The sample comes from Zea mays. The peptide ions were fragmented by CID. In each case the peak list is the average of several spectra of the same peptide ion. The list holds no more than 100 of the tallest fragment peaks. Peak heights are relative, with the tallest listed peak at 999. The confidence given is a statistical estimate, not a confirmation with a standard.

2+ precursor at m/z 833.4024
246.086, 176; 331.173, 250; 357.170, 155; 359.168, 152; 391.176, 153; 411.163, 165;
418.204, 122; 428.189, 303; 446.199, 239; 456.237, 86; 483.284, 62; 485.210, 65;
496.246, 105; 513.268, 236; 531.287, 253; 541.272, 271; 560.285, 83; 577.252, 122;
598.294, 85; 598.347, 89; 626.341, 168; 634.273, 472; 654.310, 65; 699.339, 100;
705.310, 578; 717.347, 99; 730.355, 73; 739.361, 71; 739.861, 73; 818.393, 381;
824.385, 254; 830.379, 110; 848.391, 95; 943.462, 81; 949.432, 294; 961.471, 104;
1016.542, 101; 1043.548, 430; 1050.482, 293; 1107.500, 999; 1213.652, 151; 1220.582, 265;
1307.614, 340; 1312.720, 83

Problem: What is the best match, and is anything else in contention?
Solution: {"GMGLSIGTMIAGWDEK": 0.99}

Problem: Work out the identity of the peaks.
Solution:
1107.500,y10
705.310,y6
634.273,y5
818.393,y7
1307.614,y12
428.189,b5-H2O
949.432,y8
1050.482,y9
541.272,b6-H2O
1220.582,y11
824.385,precursor-H2O(2+)
331.173,a4
446.199,b5
246.086,b3
391.176,y3
359.168,b4
418.204,a5
577.252,y4
830.379,b9-H2O
961.471,b10
699.339,b8-H2O
717.347,b8
848.391,b9
598.294,b7-H2O
943.462,b10-H2O
730.355,y14-H2O(2+)
739.861,y14(2+)+i
739.361,y14(2+)
654.310,y12(2+)